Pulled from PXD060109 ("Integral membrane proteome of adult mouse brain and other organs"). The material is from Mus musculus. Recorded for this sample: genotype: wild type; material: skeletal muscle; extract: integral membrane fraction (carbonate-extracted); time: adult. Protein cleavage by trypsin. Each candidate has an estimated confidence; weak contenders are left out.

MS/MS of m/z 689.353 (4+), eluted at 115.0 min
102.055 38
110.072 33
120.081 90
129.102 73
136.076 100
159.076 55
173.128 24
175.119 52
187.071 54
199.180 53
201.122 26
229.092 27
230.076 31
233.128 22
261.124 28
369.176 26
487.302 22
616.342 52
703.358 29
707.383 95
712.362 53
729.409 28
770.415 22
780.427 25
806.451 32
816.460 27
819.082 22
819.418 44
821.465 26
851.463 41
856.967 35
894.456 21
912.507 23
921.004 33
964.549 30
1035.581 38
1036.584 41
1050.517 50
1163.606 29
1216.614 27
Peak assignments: y1 +R (175.119) | y6 (707.383) | y7 +V (806.451) | y9 +DE (1050.517) | y10 +I (1163.606) | y12(2+) +PY (712.362) | y18(3+) (703.358) | y21(3+) +SIF (819.082) | b2 +DA (187.071) | b4-18 (369.176) | a2 (159.076) | int(IS-28) (173.128) | int(IS) (201.122) | int(PY-28) (233.128) | int(PY) (261.124) | imm. E (102.055) | imm. H (110.072) | imm. F (120.081) | imm. Y (136.076) | y21(3+) 13C (819.418)
Leading candidate: DAISIFHYAKGQPYIDEVGAFKER
Estimated confidence: 0.90
PTMs: none
Formula: C127H188N32O37
Calculated mass: 2753.3813 Da
Intensity explained: 57%
Bonds covered: 9 of 23
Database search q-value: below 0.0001
Protein's organism: Mus musculus
Neutral mass: 2753.383 Da
Likely interfering peptide: LIQALALKGDVESIEAIQR, 3+, precursor 689.73. Ions: y4 (487.302) | y5 (616.342) | y7 (816.460) | y11 (1216.614)